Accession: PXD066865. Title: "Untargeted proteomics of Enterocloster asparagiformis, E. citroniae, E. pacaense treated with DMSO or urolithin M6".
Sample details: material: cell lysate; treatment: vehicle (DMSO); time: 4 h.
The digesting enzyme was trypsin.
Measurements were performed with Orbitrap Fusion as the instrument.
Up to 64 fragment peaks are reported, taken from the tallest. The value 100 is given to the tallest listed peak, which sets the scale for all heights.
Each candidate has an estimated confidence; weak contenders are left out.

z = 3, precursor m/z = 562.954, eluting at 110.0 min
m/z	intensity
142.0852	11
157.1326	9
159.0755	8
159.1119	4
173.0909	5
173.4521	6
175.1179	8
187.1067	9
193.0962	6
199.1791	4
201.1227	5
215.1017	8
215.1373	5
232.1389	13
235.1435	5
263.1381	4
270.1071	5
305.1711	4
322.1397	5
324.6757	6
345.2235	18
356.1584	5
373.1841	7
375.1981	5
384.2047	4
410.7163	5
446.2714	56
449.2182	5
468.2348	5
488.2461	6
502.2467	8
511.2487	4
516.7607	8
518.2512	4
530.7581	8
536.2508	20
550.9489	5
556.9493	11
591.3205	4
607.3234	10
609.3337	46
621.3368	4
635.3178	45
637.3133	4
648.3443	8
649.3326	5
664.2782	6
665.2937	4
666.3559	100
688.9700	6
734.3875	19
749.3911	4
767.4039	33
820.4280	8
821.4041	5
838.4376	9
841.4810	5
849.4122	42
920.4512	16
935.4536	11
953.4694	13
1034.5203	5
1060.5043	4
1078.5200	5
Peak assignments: {"y(1)+": 175.1179, "y(2)+": 232.1389, "y(3)+": 345.2235, "y(4)+": 446.2714, "y(5)+": 609.3337, "y(5)++": 305.1711, "y(6)+": 666.3559, "y(7)+": 767.4039, "y(7)++": 384.2047, "y(8)+": 838.4376, "y(9)+": 953.4694, "b(2)+": 373.1841, "b(3)+": 536.2508, "b(4)+": 635.3178, "b(5)+": 734.3875, "b(6)+": 849.4122, "b(7)+": 920.4512, "b(8)++": 511.2487, "b(9)+": 1078.5200, "y(5)-H2O+": 591.3205, "y(6)-H2O+": 648.3443, "y(6)-NH3+": 649.3326, "y(6)-H2O++": 324.6757, "y(7)-H2O+": 749.3911, "y(7)-H2O++": 375.1981, "y(8)-H2O+": 820.4280, "y(8)-H2O++": 410.7163, "y(9)-H2O+": 935.4536, "y(9)-H2O++": 468.2348, "y(10)-H2O+": 1034.5203, "b(2)-NH3+": 356.1584, "b(8)-H2O++": 502.2467, "b(9)-H2O+": 1060.5043, "b(9)-H2O++": 530.7581, "a(1)+": 159.1119, "a(4)+": 607.3234, "prec-H2O+++": 556.9493, "int(TG)": 159.0755, "int(AT)": 173.0909, "int(VD-CO)": 187.1067, "int(VD)": 215.1017, "int(TL)": 215.1373, "int(YV-CO)": 235.1435, "int(YV)": 263.1381, "int(TGY)": 322.1397, "int(WYV)": 449.2182}
Proposed peptide: K(cm)WYVVDATGYTLGR - 75%